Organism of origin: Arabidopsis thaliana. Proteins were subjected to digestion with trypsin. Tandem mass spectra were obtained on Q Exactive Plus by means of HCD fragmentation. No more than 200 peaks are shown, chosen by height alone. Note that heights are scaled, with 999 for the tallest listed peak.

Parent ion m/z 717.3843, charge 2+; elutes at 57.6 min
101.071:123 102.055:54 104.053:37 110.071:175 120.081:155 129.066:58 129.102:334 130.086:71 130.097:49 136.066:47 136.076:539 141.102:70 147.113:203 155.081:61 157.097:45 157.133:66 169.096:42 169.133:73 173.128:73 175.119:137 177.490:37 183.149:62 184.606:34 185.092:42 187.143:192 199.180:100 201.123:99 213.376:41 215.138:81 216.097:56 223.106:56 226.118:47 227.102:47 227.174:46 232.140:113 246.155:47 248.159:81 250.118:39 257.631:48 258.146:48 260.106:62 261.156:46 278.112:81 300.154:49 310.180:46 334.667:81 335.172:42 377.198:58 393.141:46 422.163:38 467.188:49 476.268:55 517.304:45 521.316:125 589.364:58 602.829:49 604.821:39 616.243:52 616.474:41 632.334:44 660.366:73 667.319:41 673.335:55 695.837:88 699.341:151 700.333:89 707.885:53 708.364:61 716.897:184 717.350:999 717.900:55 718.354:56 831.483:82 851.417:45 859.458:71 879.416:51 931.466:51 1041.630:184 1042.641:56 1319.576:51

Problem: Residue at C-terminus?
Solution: The residue is lysine (K).

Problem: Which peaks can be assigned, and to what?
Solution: 136.076 (Y immonium), 129.102 (y1-H2O+), 147.113 (y1+), 1041.630 (y8+), 521.316 (y8++), 831.483 (y6+), 248.159 (y2+), 278.112 (b2+), 130.086 (y1-NH3+), 260.106 (b2-H2O+), 708.364 (precursor-H2O++), 589.364 (y5+), 377.198 (y3+), 1042.641 (y8+ 13C), 476.268 (y4+), 102.055 (E immonium), 393.141 (b3+), 250.118 (a2+)

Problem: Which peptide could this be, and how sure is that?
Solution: {"YNDPLK(gg)LVETK": 0.99}

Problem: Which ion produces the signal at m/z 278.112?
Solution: The peak at m/z 278.112 is assigned to b2+, which represents the first 2 residues (YN), charge 1+.

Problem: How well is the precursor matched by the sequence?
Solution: m/z (calc) = 717.3854; error = -1.5 ppm.